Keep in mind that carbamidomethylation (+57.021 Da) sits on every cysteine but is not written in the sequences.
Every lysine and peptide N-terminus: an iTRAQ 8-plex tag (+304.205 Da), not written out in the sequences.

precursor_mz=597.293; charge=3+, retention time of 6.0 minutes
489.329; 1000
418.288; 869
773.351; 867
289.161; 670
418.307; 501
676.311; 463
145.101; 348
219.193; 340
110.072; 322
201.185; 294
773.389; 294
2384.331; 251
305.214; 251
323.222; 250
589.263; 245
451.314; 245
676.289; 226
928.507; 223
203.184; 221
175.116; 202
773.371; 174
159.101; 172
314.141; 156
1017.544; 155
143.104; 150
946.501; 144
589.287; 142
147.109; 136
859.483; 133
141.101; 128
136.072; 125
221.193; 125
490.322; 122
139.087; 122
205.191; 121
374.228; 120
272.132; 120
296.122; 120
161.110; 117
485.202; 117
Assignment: IAPTDGSAPSGGADNR
Estimated probability: 99%
Modified residues: only the fixed ones
Molecular formula: C66[13C]7H120N23[15N]O28
Matched intensity: 47%
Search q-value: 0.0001
Residues whose order the peaks leave open: P3-G6, G11-D14
Peak annotations:
175.12  y1
289.16  y2
589.26  y6
676.31  y7
773.35  y8
418.29  b1
489.33  b2
859.48  b6
946.50  b7
1017.54  b8
272.13  y2-NH3
928.51  b7-H2O

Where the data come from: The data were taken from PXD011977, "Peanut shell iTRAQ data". The sample under study is from Arachis hypogaea. Proteins were digested with trypsin. Tandem mass spectra were obtained on TripleTOF 5600.